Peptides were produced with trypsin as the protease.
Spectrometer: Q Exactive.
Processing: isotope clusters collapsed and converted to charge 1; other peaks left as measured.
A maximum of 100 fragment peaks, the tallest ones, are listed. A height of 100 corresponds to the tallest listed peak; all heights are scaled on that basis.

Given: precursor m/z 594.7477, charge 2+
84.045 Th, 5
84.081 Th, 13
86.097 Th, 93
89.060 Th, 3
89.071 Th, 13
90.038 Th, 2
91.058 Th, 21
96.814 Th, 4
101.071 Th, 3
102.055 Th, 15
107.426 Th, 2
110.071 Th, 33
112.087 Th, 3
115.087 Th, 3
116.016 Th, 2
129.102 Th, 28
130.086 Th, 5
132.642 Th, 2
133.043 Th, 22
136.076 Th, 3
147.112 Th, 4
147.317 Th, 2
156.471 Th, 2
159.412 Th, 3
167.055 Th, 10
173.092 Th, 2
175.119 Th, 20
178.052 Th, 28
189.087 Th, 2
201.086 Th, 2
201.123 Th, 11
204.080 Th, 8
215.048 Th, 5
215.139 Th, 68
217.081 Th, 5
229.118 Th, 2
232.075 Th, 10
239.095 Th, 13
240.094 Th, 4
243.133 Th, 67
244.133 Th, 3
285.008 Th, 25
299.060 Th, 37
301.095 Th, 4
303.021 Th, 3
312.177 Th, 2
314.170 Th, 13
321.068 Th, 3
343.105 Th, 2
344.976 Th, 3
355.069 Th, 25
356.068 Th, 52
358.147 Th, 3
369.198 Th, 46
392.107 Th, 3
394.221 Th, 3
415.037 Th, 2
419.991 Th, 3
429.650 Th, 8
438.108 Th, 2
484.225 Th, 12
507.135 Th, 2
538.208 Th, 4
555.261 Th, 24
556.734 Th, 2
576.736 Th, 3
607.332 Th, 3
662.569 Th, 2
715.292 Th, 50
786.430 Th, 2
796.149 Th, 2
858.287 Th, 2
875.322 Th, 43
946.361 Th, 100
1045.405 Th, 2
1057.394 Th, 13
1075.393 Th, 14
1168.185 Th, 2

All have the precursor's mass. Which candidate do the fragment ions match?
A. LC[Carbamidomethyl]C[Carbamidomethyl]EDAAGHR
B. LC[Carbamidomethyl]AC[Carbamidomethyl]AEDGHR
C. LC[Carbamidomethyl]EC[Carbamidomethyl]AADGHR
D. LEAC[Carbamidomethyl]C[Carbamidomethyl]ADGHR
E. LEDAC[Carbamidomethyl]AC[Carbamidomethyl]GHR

LEAC[Carbamidomethyl]C[Carbamidomethyl]ADGHR, candidate D. Series b and y, matched ions: 5 for A, 6 for B, 7 for C, 13 for D and 7 for E.

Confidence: 0.99
Labelled peaks:
84.05 → immonium E-H2O
86.10 → immonium L/I
102.06 → immonium E
110.07 → immonium H
112.09 → immonium R-NH3
133.04 → immonium C(cam)
173.09 → internal EA-CO
175.12 → y1
201.09 → internal EA
204.08 → internal AC[Carbamidomethyl]-CO
215.14 → a2
232.08 → internal AC[Carbamidomethyl]
243.13 → b2
312.18 → y2
314.17 → b3
321.07 → internal C[Carbamidomethyl]C[Carbamidomethyl]
358.15 → y6 2+
369.20 → y3
392.11 → internal AC[Carbamidomethyl]C[Carbamidomethyl]
429.65 → y7-NH3 2+
484.23 → y4
538.21 → y9 2+
555.26 → y5
715.29 → y6
875.32 → y7
946.36 → y8
1057.39 → y9-H2O
1075.39 → y9